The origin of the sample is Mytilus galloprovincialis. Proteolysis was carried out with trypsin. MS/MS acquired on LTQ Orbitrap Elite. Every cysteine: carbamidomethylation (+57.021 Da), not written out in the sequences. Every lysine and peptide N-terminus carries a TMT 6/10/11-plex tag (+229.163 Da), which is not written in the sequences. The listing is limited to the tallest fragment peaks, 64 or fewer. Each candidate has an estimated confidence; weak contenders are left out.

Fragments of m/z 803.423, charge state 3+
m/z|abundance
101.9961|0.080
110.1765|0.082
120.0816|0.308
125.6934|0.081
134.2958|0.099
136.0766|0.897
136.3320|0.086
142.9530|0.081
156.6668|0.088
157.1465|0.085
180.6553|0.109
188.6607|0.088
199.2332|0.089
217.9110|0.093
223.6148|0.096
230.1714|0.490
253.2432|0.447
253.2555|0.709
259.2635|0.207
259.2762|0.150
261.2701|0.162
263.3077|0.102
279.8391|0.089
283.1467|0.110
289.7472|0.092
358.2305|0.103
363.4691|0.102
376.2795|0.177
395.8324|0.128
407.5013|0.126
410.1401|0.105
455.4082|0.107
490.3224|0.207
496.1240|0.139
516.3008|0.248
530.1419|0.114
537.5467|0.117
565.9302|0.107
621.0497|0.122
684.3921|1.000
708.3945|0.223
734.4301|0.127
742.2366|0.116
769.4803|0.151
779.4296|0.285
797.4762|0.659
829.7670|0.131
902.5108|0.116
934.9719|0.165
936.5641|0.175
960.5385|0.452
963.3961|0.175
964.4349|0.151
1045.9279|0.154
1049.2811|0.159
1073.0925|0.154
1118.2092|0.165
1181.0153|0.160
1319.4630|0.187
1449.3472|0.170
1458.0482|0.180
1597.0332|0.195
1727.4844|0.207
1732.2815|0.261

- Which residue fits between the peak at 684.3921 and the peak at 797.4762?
  The interval measures 113.0841 and matches leucine or isoleucine (L/I), residue mass 113.0841.

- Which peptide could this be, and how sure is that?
  QTGPALYFMDYLASMNK
Conf.: secure

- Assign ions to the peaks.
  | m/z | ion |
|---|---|
| 120.0816 | immonium F |
| 136.0766 | immonium Y |
| 230.1714 | tag ion |
| 358.2305 | b1 |
| 376.2795 | y1 |
| 410.1401 | internal MDY |
| 490.3224 | y2 |
| 516.3008 | b3 |
| 684.3921 | b5 |
| 708.3945 | y4 |
| 769.4803 | a6 |
| 779.4296 | y5 |
| 797.4762 | b6 |
| 960.5385 | b7 |

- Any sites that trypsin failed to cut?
  No.

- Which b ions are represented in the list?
  b1, b3, b5, b6 and b7.

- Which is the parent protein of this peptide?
  Proteasome subunit beta (MGAL_10B071292, A0A8B6CKU0), residues 120 to 136.